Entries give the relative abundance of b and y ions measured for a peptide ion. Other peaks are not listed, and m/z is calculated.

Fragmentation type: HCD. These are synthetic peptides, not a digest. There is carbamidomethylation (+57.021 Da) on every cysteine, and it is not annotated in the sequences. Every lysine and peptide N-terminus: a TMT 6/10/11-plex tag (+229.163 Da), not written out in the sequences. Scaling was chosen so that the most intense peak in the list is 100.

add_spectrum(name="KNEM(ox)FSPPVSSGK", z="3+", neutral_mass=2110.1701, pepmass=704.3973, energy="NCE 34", peaks={294.22: (2, "b1++"), 351.24: (3, "b2++"), 376.28: (6, "y1"), 402.24: (14, "y6++"), 415.76: (19, "b3++"), 433.30: (15, "y2"), 450.77: (100, "y7++"), 489.28: (13, "b4++"), 494.29: (1, "y8++"), 520.33: (20, "y3"), 562.81: (13, "b5++"), 587.43: (4, "b1"), 606.33: (33, "b6++"), 607.36: (55, "y4"), 654.85: (3, "b7++"), 701.47: (2, "b2"), 706.43: (14, "y5"), 752.92: (2, "b9++"), 803.48: (40, "y6"), 830.51: (4, "b3"), 900.54: (33, "y7"), 977.55: (4, "b4"), 987.57: (4, "y8"), 1124.62: (2, "b5"), 1134.64: (1, "y9"), 1211.65: (4, "b6")})

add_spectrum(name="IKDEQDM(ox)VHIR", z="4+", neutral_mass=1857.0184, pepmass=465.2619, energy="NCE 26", peaks={175.12: (10, "y1"), 213.13: (18, "y3++"), 262.67: (8, "y4++"), 288.20: (15, "y2"), 336.19: (12, "y5++"), 350.76: (10, "b2++"), 393.70: (5, "y6++"), 408.27: (25, "b3++"), 425.26: (55, "y3"), 472.79: (38, "b4++"), 524.33: (22, "y4"), 536.82: (25, "b5++"), 561.98: (5, "b10+++"), 594.34: (100, "b6++"), 667.85: (30, "b7++"), 671.37: (5, "y5"), 717.39: (10, "b8++"), 786.39: (5, "y6")})

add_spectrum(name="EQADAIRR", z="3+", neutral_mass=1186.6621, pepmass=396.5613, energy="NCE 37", peaks={175.12: (94, "y1"), 258.17: (100, "y4++"), 331.22: (25, "y2"), 359.21: (28, "b1"), 415.24: (8, "y7++"), 487.27: (38, "b2"), 558.31: (11, "b3"), 673.34: (46, "b4"), 744.37: (8, "b5")})

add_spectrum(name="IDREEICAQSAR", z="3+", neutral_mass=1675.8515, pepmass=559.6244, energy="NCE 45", peaks={175.12: (100, "y1"), 246.16: (9, "y2"), 307.69: (13, "b3++"), 333.19: (15, "y3"), 343.25: (19, "b1"), 372.22: (5, "b4++"), 436.74: (37, "b5++"), 458.28: (33, "b2"), 461.25: (16, "y4"), 493.28: (18, "b6++"), 532.28: (27, "y5"), 573.29: (30, "b7++"), 608.81: (8, "b8++"), 610.30: (12, "y10++"), 672.84: (10, "b9++"), 692.31: (38, "y6"), 716.36: (7, "b10++"), 751.88: (4, "b11++"), 805.40: (20, "y7"), 872.47: (6, "b5"), 934.44: (12, "y8"), 1063.48: (12, "y9"), 1216.62: (3, "b8")})

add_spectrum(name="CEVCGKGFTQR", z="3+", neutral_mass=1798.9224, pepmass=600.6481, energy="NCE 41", peaks={175.12: (100, "y1"), 303.18: (10, "y2"), 390.20: (32, "b1"), 404.23: (8, "y3"), 483.29: (3, "y6++"), 511.80: (10, "y7++"), 519.24: (66, "b2"), 551.29: (7, "y4"), 591.82: (7, "y8++"), 596.81: (22, "b6++"), 608.32: (20, "y5"), 618.31: (34, "b3"), 625.33: (42, "b7++"), 641.35: (17, "y9++"), 698.86: (30, "b8++"), 705.87: (10, "y10++"), 749.38: (8, "b9++"), 778.34: (12, "b4"), 813.41: (29, "b10++"), 835.36: (9, "b5"), 1022.59: (7, "y7"), 1182.63: (9, "y8"), 1410.74: (5, "y10")})

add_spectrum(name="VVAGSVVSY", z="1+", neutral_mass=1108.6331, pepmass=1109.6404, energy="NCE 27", peaks={329.24: (20, "b1"), 428.31: (32, "b2"), 499.34: (30, "b3"), 556.37: (15, "b4"), 643.40: (43, "b5"), 682.34: (1, "y7"), 742.47: (78, "b6"), 781.41: (4, "y8"), 841.53: (100, "b7"), 928.57: (42, "b8")})

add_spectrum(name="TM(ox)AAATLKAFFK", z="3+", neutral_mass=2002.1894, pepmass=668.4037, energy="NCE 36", peaks={331.22: (56, "b1"), 376.28: (62, "y1"), 478.25: (10, "b2"), 523.34: (65, "y2"), 549.29: (10, "b3"), 549.86: (38, "y5++"), 606.40: (33, "y6++"), 620.33: (12, "b4"), 631.88: (29, "b8++"), 656.92: (29, "y7++"), 667.40: (15, "b9++"), 670.41: (65, "y3"), 691.36: (10, "b5"), 692.44: (25, "y8++"), 727.96: (42, "y9++"), 740.93: (15, "b10++"), 741.45: (100, "y4"), 763.48: (48, "y10++"), 814.47: (17, "b11++"), 837.00: (10, "y11++"), 1098.71: (25, "y5"), 1211.79: (8, "y6"), 1312.84: (6, "y7"), 1383.88: (6, "y8"), 1454.91: (6, "y9"), 1627.93: (21, "b11")})

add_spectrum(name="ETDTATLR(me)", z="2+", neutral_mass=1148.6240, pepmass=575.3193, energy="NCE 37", peaks={189.13: (100, "y1"), 302.22: (6, "y2"), 359.21: (21, "b1"), 460.26: (4, "b2"), 474.30: (6, "y4"), 676.34: (20, "b4"), 690.38: (8, "y6"), 747.37: (45, "b5"), 791.43: (20, "y7"), 848.42: (57, "b6"), 961.50: (18, "b7")})

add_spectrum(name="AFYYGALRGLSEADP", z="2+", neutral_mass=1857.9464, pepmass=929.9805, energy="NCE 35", peaks={116.07: (7, "y1"), 231.10: (5, "y2"), 301.21: (34, "b1"), 448.28: (21, "b2"), 586.33: (9, "b8++"), 611.34: (15, "b3"), 774.40: (6, "b4"), 779.42: (7, "b12++"), 814.94: (5, "b13++"), 831.42: (10, "b5"), 872.45: (100, "b14++"), 902.46: (17, "b6"), 1015.55: (4, "b7"), 1085.56: (4, "y11"), 1558.75: (4, "y14")})